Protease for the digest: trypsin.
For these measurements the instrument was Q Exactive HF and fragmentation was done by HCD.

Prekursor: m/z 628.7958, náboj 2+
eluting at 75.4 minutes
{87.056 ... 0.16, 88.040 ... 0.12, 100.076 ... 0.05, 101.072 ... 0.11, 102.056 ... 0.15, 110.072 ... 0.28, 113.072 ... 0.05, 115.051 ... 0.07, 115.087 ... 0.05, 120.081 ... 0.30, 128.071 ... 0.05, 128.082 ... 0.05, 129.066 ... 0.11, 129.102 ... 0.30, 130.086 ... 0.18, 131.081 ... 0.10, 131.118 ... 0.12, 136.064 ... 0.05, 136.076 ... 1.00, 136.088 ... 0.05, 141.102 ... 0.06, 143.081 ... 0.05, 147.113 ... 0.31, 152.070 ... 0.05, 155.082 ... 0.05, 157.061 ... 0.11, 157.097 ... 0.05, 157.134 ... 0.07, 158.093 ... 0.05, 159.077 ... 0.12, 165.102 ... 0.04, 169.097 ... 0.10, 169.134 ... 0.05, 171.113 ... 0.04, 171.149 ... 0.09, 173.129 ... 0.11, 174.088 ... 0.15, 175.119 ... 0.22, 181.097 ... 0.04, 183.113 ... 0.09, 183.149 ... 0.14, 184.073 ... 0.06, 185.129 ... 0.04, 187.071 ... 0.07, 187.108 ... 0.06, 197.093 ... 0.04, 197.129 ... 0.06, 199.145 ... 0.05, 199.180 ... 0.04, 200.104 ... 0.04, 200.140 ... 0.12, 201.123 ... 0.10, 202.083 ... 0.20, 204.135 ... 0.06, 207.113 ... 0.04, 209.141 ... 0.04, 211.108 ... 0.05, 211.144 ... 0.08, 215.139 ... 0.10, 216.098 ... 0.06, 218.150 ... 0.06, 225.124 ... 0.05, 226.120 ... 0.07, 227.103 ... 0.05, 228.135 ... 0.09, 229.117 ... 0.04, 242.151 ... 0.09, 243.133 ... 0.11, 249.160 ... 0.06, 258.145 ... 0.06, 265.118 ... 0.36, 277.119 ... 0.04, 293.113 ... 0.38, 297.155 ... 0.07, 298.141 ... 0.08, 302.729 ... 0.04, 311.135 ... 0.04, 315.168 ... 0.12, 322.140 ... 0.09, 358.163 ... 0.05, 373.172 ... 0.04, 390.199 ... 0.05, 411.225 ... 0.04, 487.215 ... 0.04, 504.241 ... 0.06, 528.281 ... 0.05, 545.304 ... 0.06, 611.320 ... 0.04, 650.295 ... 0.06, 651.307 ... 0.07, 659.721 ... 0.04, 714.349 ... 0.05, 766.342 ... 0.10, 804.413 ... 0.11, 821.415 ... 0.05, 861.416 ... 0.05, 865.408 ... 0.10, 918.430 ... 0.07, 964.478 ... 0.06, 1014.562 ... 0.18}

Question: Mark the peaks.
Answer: 147.113 y1 +K, 390.199 y3 +NE, 504.241 y4 +N, 651.307 y5 +F, 766.342 y6 +D, 865.408 y7 +V, 964.478 y8 +V, 293.113 b2 +YE, 129.102 y1-H2O, 130.086 y1-NH3, 258.145 y2-H2O, 373.172 y3-NH3, 487.215 y4-NH3, 265.118 a2, 87.056 N immonium, 88.040 D immonium, 102.056 E immonium, 120.081 F immonium, 136.076 Y immonium

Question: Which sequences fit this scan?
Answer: YEVVDFNNEK
Probability: 99%

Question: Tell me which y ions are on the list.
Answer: y1, y3, y4, y5, y6, y7 and y8.

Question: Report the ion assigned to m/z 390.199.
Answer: Peak at m/z 390.199, assigned y3: the last 3 residues (NEK), charge 1+.

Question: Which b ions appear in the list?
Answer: b2.

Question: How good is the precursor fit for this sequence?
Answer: m/z calculated: 628.7933. Resulting error: +3.9 ppm.